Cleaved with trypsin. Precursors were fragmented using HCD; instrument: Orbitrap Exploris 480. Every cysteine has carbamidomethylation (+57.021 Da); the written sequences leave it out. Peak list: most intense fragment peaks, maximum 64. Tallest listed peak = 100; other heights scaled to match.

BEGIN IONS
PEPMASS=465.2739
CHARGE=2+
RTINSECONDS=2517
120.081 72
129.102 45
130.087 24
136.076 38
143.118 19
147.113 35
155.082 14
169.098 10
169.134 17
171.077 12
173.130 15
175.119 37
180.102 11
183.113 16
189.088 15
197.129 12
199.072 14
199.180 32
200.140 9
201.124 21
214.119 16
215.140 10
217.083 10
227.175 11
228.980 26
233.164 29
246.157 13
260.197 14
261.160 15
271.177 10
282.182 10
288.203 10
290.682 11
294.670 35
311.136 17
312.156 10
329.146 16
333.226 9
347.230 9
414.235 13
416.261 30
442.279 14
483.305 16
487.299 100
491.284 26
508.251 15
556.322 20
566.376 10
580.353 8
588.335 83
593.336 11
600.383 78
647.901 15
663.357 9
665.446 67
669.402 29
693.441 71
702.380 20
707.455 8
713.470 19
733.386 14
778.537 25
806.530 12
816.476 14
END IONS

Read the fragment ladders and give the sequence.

Precursor m/z 465.2739, charge 2+, neutral mass 928.533 Da.

y series read C-terminus first; origin at water plus a proton (19.018):
y1 175.119: +156.101 = R
y2 288.203: +113.084 = L/I
y3 416.261: +128.058 = Q
y4 487.299: +71.038 = A
y5 600.383: +113.084 = L/I
y6 713.470: +113.087 = L/I
Taking the last y ion from MH+ leaves 216.07 = possibly D + T, or E + S (order not shown)

Partial sequence: (216.07 Da)LLAQLR. Leu and Ile weigh the same, so both are written L.

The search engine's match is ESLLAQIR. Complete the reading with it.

216.07 Da is ES, whose residues add up to 216.075.
Its calculated mass is 928.534 Da, and the precursor gives 928.533.

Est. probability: 99%
Assigned peaks: y1 175.119 | a2 189.088 | b2-18 199.072 | b2 217.083 | y2-17 271.177 | y2 288.203 | b3-18 312.156 | y3 416.261 | y4 487.299 | y5 600.383 | y6 713.470